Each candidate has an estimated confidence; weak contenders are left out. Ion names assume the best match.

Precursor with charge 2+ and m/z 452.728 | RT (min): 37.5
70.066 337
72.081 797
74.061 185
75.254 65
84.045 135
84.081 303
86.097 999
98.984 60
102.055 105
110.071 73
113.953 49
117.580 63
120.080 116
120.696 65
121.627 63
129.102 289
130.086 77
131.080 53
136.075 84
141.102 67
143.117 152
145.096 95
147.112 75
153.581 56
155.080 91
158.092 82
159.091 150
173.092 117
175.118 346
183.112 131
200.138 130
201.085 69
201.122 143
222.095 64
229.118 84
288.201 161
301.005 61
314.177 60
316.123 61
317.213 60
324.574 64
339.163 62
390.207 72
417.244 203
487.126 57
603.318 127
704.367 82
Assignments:
Imm-T 74.061
Imm-E-H2O 84.045
Imm-L/I 86.097
a1 102.055
y1-NH3 158.092
Imm-W 159.091
a2 173.092
y1 175.118
b2 201.085
y2 288.201
y3 417.244
y4 603.318
y5 704.367
What it could be:
#1 EATWELR | high, 99%
Formula: C40H61N11O13
Share of listed intensity explained: 40%
Cleavages seen: 5 of 6
Source protein: Para-aminobenzoate synthase component 1 (pabB, A0A0K2GHW7)
Protein positions: 72-78
Precursor neutral mass: 903.441 Da
Residues the ladder does not order: E1-A2

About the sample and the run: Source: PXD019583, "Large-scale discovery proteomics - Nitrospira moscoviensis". Sample source (organism): Nitrospira moscoviensis. Conditions of this sample: run type: fraction series; strain: M-1; genome: NZ_CP011801.1; material: cells; medium: NOB mineral salts medium with nitrite; setting: membrane bioreactor, steady state; extract: soluble protein fraction, high pH reversed-phase fractionated; fraction: high pH fraction 2. Proteolytic enzyme: trypsin. These spectra were measured on Q Exactive.